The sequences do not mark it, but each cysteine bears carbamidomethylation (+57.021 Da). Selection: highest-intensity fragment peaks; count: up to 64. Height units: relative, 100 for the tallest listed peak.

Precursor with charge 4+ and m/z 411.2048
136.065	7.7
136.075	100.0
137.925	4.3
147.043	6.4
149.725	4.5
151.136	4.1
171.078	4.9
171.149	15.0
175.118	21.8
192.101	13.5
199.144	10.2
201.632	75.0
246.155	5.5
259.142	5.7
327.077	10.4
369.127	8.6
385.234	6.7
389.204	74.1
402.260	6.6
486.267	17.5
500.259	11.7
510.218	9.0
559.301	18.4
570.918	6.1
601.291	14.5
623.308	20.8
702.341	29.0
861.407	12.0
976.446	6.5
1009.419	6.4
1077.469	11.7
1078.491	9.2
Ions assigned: 175.12 (y1+ +R), 402.26 (y3+ +AR), 201.63 (y3++), 259.14 (y4++ +D), 389.20 (y6++ +PY), 385.23 (y3-NH3+), 500.26 (y4-NH3+), 486.27 (DTLR internal), 136.08 (immonium Y)
Likeliest peptide: YTDTLRDPYDARR (90%)
Modifications: none; Formula: C70H108N22O24; Theoretical neutral mass: 1640.7907 Da; Explained intensity: 57%; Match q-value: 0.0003; Protein match: Acyl-CoA desaturase 1 (OLE1, P21147); Position in protein: 204-216; Observed mass: 1640.790 Da

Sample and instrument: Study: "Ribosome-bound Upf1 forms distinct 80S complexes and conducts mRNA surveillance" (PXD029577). The sample was taken from Saccharomyces cerevisiae. Sample conditions: method: Orbitrap Fusion Lumos, C-terminal FLAG tag dataset. The proteins had been digested by trypsin.